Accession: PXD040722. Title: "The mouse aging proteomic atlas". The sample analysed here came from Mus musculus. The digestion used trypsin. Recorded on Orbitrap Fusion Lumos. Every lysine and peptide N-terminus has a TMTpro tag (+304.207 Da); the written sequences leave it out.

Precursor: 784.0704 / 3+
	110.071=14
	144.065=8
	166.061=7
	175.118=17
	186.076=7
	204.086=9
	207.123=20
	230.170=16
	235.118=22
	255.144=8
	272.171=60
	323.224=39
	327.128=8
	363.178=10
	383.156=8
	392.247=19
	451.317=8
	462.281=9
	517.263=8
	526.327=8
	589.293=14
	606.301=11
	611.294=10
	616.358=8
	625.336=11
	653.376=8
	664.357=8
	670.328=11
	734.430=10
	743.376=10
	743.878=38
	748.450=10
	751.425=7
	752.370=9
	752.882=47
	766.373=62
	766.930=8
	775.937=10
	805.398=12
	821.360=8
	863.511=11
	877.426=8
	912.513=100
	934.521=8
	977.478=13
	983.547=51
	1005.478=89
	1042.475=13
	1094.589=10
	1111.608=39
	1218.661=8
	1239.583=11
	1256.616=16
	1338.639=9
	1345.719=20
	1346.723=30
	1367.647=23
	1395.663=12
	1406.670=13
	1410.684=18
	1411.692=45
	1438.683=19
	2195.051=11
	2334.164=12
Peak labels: 175.118 y1 +R, 272.171 y2 +P, 589.293 y5 +STE, 912.513 y8 +PLL, 983.547 y9 +A, 1111.608 y10 +Q, 1345.719 y12 +PH, 805.398 b6, 1005.478 b8 +AE, 1239.583 b10 +PH, 1367.647 b11 +Q, 1438.683 b12 +A, 255.144 y2-NH3, 1094.589 y10-NH3, 664.357 y12-H2O++, 611.294 b10-H2O++, 977.478 a8, 1410.684 a12, 207.123 int(PH-CO), 235.118 int(PH), 363.178 int(PHQ), 110.071 immonium H, 1346.723 y12 isotope
Best hit: Q(-17.03)ASGSSAEPHQAPLLSTEPR
Assignment confidence: 35%
Other possibilities: n/a